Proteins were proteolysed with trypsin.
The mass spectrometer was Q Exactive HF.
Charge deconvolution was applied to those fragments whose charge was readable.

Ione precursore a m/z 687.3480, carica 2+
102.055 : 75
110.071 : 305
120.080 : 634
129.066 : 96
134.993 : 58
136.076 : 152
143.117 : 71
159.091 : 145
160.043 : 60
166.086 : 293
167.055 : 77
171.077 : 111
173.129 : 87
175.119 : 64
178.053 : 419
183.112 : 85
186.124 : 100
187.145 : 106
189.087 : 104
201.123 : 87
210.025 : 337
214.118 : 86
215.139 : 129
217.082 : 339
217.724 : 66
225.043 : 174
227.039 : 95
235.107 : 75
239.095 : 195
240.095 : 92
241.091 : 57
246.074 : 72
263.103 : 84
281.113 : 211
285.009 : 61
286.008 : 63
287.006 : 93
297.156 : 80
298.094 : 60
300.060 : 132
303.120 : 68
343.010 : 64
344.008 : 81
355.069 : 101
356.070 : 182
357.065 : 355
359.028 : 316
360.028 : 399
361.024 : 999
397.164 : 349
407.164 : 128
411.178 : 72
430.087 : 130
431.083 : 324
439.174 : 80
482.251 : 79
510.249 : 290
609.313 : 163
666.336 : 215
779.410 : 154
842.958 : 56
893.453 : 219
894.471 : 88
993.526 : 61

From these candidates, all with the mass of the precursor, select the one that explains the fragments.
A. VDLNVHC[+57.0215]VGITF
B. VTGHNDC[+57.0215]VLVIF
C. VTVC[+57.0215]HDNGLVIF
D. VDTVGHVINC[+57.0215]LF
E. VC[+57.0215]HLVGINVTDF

Pick E, VC[+57.0215]HLVGINVTDF.

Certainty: firm, 99%
Fragment matches: 110.07 H immonium, 120.08 F immonium, 166.09 y1, 263.10 y2-H2O, 281.11 y2, 397.16 b3, 411.18 int. C[+57.0215]HL, 482.25 a4, 510.25 b4, 609.31 b5, 666.34 b6, 779.41 b7, 893.45 b8